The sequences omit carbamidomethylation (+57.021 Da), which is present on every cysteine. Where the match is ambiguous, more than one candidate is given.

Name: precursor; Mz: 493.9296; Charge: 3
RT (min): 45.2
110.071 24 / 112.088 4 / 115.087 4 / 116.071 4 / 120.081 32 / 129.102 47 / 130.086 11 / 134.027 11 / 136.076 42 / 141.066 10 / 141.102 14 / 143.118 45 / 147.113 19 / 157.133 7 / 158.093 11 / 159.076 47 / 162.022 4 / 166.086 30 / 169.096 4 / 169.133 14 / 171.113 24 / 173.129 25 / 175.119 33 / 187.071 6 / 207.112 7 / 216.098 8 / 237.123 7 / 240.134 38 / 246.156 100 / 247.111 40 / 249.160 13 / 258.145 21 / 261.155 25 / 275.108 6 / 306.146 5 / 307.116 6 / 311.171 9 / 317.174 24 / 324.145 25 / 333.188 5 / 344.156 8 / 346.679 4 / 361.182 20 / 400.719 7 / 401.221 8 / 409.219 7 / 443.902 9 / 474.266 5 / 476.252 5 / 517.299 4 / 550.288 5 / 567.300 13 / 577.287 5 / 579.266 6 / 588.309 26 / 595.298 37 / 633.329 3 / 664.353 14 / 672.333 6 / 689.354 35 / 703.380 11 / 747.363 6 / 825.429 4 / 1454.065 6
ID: WHTGLPVTNIDAR
ID confidence: high, 99%
Modifications: none | Formula: C66H102N20O19 | Precursor error: +2.7 ppm | Bonds covered: 9 of 12 | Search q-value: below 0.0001 | Measured neutral mass: 1478.767 Da | Order not fixed by the main ion series: W1-H2, T3-L5
Peak annotations:
ion	m/z
y1	175.119
y2	246.156
y3	361.182
y4	474.266
y5	588.309
y6	689.354
b2	324.145
b5	595.298
b6²⁺	346.679
y1-NH3	158.093
y3-NH3	344.156
y6-NH3	672.333
b5-H2O	577.287
a5	567.300
HTGL internal	409.219
imm. H	110.071
imm. R-NH3	112.088

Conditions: Sample conditions: material: cell pellet. Cleaved with trypsin. Data acquired on Q Exactive.